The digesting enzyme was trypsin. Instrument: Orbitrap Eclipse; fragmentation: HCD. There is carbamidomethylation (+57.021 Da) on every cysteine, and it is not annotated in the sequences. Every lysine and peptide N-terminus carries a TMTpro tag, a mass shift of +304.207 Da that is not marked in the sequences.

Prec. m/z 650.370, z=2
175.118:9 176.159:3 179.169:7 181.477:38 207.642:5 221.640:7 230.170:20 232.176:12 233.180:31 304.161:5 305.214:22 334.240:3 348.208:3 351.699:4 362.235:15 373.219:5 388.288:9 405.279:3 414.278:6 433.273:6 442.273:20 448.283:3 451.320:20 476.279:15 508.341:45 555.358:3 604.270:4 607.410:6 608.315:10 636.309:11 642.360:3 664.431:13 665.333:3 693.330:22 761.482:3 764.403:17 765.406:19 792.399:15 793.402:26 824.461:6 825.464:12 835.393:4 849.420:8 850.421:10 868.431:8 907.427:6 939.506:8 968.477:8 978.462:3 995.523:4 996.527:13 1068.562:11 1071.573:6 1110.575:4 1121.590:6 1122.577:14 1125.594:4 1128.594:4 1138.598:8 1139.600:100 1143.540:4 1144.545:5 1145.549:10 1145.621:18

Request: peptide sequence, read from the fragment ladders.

Taking the precursor at m/z 650.370 with its charge of 2+, we get a neutral mass of 1298.725 Da.

y series, read from the C-terminus, beginning at water plus a proton (19.018):
y1 451.320: +432.302 = K(+304.21)
y2 508.341: +57.021 = G
y3 607.410: +99.069 = V
y4 664.431: +57.021 = G
y5 824.461: +160.030 = C(+57.02)
Whole peptide (MH+) minus the last y ion: 475.27 = perhaps G + N, after taking off the terminal +304.21 (order unknown)

From a start of one proton (1.007), the b ions read from the N-terminal end:
b1 362.235: +361.228 = G with the terminal +304.21
b2 476.279: +114.044 = N
b3 636.309: +160.030 = C(+57.02)
b4 693.330: +57.021 = G
b5 792.399: +99.069 = V
b6 849.420: +57.021 = G
Step from the final b ion to the whole peptide (MH+ - H2O): 432.30 = K(+304.21)

Peptide matched to the spectrum: GNCGVGK, computed mass 1298.726 Da.

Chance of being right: 0.99
Annotation: 305.214 intact tag, 334.240 a1, 362.235 b1, 448.283 a2, 451.320 y1, 476.279 b2, 508.341 y2, 607.410 y3, 608.315 a3, 636.309 b3, 664.431 y4, 665.333 a4, 693.330 b4, 764.403 a5, 792.399 b5, 824.461 y5, 849.420 b6